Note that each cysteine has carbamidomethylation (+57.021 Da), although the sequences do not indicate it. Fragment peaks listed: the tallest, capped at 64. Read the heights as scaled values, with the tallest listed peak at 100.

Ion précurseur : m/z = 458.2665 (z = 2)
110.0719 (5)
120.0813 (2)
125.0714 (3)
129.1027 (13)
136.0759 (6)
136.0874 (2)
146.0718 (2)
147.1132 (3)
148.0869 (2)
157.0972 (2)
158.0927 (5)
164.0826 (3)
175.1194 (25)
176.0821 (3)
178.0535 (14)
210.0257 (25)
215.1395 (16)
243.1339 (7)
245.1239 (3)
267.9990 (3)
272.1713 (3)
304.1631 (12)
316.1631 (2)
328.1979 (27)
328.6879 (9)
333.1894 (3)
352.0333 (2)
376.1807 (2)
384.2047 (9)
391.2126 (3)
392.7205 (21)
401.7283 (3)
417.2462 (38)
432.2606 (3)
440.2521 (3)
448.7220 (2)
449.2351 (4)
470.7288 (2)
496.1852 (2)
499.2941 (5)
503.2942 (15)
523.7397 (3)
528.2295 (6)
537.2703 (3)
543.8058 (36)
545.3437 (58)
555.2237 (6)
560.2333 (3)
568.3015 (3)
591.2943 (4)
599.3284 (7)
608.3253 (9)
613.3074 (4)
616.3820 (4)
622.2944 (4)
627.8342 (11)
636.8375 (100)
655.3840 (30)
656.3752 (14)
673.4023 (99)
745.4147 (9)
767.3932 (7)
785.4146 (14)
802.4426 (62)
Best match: LEQKLER
Confidence: 99%
Competing matches: -
Mods: none
Precursor mass error: -0.1 ppm
Backbone bonds with an ion: 6 of 6
Species: Chlamydomonas reinhardtii
Residues whose order the peaks leave open: none
Peak assignments: 158.0927 = y1-17; 175.1194 = y1; 215.1395 = a2; 243.1339 = b2; 304.1631 = y2; 328.1979 = y5-18^2+; 328.6879 = y5-17^2+; 392.7205 = y6-18^2+; 401.7283 = y6^2+; 417.2462 = y3; 499.2941 = b4; 545.3437 = y4; 655.3840 = y5-18; 656.3752 = y5-17; 673.4023 = y5; 785.4146 = y6-17; 802.4426 = y6

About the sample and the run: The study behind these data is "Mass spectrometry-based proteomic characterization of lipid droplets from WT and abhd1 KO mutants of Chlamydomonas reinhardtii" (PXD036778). The sample was taken from Chlamydomonas reinhardtii. Recorded for this sample: material: isolated lipid droplets; treatment: nitrogen starvation; genotype: wild type. Digestion protease: trypsin. Spectra from Q Exactive HF.